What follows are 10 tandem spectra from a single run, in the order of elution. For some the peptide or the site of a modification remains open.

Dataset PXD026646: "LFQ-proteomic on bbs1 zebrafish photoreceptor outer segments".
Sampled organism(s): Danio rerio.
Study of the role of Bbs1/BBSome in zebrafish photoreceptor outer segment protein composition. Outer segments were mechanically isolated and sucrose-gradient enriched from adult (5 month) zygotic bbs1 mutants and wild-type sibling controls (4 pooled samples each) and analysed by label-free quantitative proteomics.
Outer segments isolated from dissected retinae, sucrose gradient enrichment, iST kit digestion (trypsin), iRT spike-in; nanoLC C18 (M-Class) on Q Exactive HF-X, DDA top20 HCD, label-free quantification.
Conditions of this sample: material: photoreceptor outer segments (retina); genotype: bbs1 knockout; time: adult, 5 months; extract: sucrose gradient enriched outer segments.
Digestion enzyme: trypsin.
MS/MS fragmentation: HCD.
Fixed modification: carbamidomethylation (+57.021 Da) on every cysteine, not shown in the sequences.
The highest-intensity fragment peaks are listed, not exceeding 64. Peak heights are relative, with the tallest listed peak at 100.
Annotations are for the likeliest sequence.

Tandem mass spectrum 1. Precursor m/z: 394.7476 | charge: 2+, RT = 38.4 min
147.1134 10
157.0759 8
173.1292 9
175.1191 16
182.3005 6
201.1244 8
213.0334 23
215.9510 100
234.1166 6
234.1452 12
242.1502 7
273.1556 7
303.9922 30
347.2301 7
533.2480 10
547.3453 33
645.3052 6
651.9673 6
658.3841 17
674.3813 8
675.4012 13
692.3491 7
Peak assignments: y(1) = 147.1134 | y(2) = 234.1452 | y(3) = 347.2301 | y(5) = 547.3453 | y(6) = 675.4012 | b(2) = 242.1502 | y(6)-NH3 = 658.3841
First choice: LQSLLSK
Confidence in the match: good
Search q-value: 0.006
Species: Danio rerio

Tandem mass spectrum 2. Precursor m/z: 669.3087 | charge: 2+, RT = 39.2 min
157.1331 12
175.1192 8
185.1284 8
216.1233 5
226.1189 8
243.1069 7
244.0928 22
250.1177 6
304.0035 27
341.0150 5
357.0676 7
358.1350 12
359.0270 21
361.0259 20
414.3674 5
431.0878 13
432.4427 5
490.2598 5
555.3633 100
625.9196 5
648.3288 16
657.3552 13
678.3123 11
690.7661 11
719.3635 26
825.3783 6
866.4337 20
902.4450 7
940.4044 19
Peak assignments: y(1) = 175.1192 | y(4) = 490.2598 | y(6) = 648.3288 | y(7) = 719.3635 | y(8) = 866.4337
First choice: DNNQFASASLDR
Confidence in the match: good
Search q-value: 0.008
Species: Danio rerio

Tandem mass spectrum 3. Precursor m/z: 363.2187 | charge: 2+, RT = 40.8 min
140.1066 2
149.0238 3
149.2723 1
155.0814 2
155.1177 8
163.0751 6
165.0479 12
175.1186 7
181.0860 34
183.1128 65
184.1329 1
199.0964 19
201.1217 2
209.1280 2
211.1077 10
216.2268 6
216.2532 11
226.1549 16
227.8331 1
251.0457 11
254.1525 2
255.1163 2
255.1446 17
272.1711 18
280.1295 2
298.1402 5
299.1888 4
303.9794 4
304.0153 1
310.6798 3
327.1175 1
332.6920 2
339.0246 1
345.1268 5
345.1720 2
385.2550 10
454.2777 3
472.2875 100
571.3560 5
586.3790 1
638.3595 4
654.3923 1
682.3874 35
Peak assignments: no ion series assigned
First choice: unknown

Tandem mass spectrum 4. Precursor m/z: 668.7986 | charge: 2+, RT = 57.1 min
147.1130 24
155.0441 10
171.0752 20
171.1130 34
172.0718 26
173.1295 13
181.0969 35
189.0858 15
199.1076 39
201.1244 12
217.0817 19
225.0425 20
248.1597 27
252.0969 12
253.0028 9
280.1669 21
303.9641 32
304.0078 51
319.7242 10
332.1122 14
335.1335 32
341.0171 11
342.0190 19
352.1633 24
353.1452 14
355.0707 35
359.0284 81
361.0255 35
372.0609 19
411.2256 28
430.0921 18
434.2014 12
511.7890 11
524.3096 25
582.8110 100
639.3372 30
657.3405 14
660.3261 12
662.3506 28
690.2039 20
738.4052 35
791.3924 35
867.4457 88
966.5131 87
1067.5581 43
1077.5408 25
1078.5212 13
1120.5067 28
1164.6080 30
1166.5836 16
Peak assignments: y(1) = 147.1130 | y(5) = 662.3506 | y(6) = 791.3924 | y(9) = 1120.5067 | b(2) = 217.0817 | b(3) = 332.1122 | a(2) = 189.0858
First choice: TDDDVEWTDIK
Confidence in the match: fair
Probably co-isolated: GNPTVEVDLYTK (2+, m/z 668.34): b(2) = 172.0718 | y(2) = 248.1597 | y(3) = 411.2256 | y(4) = 524.3096 | y(5) = 639.3372 | y(6) = 738.4052 | y(7) = 867.4457 | y(8) = 966.5131 | y(9) = 1067.5581 | y(10) = 1164.6080

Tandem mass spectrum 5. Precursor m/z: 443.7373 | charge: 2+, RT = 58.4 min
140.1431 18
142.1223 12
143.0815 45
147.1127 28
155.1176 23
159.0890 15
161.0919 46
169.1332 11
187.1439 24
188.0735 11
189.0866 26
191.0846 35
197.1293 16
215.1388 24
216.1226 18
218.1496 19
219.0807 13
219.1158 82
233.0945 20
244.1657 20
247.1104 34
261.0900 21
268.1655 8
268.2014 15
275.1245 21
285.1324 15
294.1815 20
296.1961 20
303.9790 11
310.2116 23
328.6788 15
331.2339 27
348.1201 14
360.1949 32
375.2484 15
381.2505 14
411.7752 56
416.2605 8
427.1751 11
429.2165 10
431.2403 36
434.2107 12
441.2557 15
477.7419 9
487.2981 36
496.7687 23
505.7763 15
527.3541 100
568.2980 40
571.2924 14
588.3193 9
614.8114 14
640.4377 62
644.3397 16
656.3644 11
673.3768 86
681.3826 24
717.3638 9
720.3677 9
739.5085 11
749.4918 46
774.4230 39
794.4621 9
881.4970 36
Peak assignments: y(1) = 147.1127 | y(2) = 244.1657 | y(5) = 644.3397 | b(3) = 429.2165 | a(2) = 215.1388 | immonium W = 159.0890
First choice: LEWDVPK
Confidence in the match: speculative
Probably co-isolated: M(ox)VLPVLAK (2+, m/z 443.78): y(2) = 218.1496 | b(2) = 247.1104 | y(3) = 331.2339 | b(3) = 360.1949 | y(5) = 527.3541 | y(6) = 640.4377 | y(7) = 739.5085

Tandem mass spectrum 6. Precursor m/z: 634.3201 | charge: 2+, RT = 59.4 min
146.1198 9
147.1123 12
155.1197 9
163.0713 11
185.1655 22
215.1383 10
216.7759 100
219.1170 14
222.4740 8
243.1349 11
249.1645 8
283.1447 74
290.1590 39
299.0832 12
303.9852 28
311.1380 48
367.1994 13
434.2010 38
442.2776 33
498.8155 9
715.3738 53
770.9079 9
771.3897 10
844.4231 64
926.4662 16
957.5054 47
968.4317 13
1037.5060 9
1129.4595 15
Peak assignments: y(4) = 442.2776 | y(7) = 715.3738 | y(8) = 844.4231 | y(9) = 957.5054 | b(2) = 311.1380 | a(2) = 283.1447 | int. IE-CO = 215.1383 | int. IE = 243.1349
First choice: FYIEGSEPGLR
Confidence in the match: good
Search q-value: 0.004
Species: Danio rerio

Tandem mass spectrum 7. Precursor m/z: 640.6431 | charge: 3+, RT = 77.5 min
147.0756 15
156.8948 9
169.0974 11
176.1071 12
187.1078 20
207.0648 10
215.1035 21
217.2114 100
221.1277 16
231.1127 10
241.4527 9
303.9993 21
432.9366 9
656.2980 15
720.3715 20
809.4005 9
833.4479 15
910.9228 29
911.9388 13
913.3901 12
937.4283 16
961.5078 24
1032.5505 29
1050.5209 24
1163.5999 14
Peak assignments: y(8) = 937.4283 | y(9) = 1050.5209 | y(10) = 1163.5999 | y(15)++ = 910.9228 | b(2) = 215.1035 | a(2) = 187.1078
First choice: VDEFEHILDAQNFNTK
Confidence in the match: good
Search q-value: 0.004
Species: Danio rerio

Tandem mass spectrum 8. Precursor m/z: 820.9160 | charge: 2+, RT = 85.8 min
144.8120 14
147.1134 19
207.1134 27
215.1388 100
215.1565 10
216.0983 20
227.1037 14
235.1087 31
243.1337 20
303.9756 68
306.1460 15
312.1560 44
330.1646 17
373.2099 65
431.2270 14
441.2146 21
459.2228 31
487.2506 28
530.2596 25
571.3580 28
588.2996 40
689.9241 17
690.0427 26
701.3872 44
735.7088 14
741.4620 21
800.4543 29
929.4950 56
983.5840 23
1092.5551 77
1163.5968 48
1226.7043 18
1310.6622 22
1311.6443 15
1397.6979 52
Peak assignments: no ion series assigned
First choice: not identified

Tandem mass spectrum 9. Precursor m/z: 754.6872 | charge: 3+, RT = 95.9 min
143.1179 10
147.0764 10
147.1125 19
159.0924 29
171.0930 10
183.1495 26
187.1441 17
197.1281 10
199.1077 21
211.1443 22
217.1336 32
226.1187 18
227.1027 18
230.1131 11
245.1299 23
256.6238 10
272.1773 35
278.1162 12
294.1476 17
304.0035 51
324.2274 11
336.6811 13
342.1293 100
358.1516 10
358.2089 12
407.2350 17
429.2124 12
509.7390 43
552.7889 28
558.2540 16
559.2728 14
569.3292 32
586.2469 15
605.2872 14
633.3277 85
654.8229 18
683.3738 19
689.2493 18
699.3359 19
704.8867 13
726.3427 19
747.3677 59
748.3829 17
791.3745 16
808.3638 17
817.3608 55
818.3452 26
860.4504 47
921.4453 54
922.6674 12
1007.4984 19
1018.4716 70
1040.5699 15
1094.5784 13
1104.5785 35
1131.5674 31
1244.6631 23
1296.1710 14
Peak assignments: y(1) = 147.1125 | y(2) = 294.1476 | y(3) = 407.2350 | y(5) = 633.3277 | y(6) = 747.3677 | y(7) = 860.4504 | y(9) = 1104.5785 | y(9)++ = 552.7889 | b(3) = 429.2124 | b(4) = 558.2540 | b(6) = 817.3608 | y(5)-CH4SO = 569.3292 | y(6)-CH4SO = 683.3738 | y(9)-CH4SO = 1040.5699 | a(2) = 272.1773 | int. PED = 342.1293 | int. PFL = 358.2089 | int. PEDPF = 586.2469 | int. PEDPFL = 699.3359 | immonium W = 159.0924
First choice: WIEECVPEDPFLNPELM(ox)K
Confidence in the match: firm
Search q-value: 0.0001
Species: Danio rerio

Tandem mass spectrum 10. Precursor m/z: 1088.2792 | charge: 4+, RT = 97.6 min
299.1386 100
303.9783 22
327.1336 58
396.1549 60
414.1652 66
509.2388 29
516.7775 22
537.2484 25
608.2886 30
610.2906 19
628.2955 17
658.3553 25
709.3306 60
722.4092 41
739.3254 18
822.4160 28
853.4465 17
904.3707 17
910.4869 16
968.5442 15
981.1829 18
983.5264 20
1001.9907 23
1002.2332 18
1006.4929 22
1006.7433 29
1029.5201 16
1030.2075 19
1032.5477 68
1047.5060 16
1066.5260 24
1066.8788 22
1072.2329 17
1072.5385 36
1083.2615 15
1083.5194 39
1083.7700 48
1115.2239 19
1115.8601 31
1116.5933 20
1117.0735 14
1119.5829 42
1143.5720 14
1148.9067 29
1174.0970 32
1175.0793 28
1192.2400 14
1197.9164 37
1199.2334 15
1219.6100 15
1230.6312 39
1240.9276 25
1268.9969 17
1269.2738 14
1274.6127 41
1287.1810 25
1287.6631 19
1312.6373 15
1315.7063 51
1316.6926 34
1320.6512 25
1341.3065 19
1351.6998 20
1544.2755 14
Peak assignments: no ion series assigned
First choice: no peptide assigned